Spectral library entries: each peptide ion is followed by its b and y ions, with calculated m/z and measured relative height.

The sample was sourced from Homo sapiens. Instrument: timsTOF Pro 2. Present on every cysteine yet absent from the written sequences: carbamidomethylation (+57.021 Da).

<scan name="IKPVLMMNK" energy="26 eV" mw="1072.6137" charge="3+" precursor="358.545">
<MZ>261.156 339.239 392.196 438.307 480.772 523.237 636.321 735.389 813.473 832.442</MZ>
<ab>51 85 72 100 80 62 56 61 8 33</ab>
<annotation>"y2" "b3" "y3" "b4" "y8++" "y4" "y5" "y6" "b7" "y7"</annotation>
</scan>

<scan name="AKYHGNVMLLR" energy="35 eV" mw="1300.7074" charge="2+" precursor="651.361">
<MZ>401.287 500.262 532.328 557.283 631.396 671.326 745.439 770.394 802.460 939.519 1102.583</MZ>
<ab>100 48 48 74 76 79 29 50 62 62 23</ab>
<annotation>"y3" "b4" "y4" "b5" "y5" "b6" "y6" "b7" "y7" "y8" "y9"</annotation>
</scan>

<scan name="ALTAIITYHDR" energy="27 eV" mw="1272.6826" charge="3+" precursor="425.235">
<MZ>290.146 346.162 402.704 427.205 459.246 494.764 590.268 691.316 804.400 917.484 988.521</MZ>
<ab>65 85 81 97 83 70 42 31 100 55 56</ab>
<annotation>"y2" "y5++" "y6++" "y3" "y7++" "y8++" "y4" "y5" "y6" "y7" "y8"</annotation>
</scan>